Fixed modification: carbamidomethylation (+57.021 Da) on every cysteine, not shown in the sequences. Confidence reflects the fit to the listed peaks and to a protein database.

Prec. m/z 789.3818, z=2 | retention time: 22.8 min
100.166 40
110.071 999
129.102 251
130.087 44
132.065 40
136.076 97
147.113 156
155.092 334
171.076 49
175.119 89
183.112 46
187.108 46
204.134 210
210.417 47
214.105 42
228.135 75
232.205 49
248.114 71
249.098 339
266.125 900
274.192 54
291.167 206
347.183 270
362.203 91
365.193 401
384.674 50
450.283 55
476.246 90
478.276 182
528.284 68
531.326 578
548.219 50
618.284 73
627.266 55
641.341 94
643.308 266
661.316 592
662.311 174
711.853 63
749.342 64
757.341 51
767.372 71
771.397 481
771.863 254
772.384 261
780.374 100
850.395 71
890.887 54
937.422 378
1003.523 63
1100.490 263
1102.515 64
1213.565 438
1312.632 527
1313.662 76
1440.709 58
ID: HQVLYSTSGENASGK - very high
Monoisotopic mass: 1576.7481 Da; Backbone bonds with an ion: 13 of 14; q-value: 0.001; Protein's organism: Homo sapiens; Specificity: one end was not made by the enzyme; Order not shown by the fragments: G9-E10
Peak identities:
ion	m/z
H immonium	110.071
y(1)-H2O	129.102
y(1)-NH3	130.087
Y immonium	136.076
y(1)	147.113
y(2)-NH3	187.108
y(2)	204.134
internal-QV	228.135
b(2)-H2O	248.114
b(2)-NH3	249.098
b(2)	266.125
y(3)	291.167
b(3)-H2O	347.183
y(4)	362.203
b(3)	365.193
a(4)	450.283
y(5)	476.246
b(4)	478.276
b(5)	641.341
y(7)	662.311
y(14)-H2O^2+	711.853
y(8)	749.342
precursor-H2O^2+	780.374
y(9)	850.395
y(10)	937.422
y(11)	1100.490
b(10)	1102.515
y(12)	1213.565
y(13)	1312.632
y(14)	1440.709

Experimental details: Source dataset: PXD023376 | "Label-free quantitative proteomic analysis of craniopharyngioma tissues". The sample was sourced from Homo sapiens. Sample conditions: material: tumor tissue; clinical group: papillary craniopharyngioma. Enzymatic digestion was performed using trypsin. Fragmentation: HCD; instrument: Q Exactive Plus.